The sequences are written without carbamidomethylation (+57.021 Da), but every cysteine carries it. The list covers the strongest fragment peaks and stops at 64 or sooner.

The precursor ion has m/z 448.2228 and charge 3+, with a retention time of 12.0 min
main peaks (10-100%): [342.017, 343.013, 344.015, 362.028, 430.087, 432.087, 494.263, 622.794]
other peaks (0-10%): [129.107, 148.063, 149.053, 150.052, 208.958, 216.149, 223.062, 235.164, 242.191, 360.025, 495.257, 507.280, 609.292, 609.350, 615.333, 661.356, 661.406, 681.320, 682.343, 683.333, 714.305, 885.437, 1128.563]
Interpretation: VDDKYIDPSYK, 0.90
Mods: none
Formula: C61H91N13O21
Mass error: +1.0 ppm
Matched intensity: 9%
Order taken from the database: V1-D2, D3-K4, Y5-I6, P8-K11
Ion assignments:
y4	494.26
y5	609.29
y9	1128.56
y7	885.44

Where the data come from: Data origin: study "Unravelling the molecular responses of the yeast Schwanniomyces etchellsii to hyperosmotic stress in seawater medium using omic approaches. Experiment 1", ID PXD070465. Sample conditions: organism: Schwanniomyces etchellsii; strain: CECT 11406; material: yeast cells. The enzyme used for digestion was trypsin. Instrument used: TripleTOF 6600+.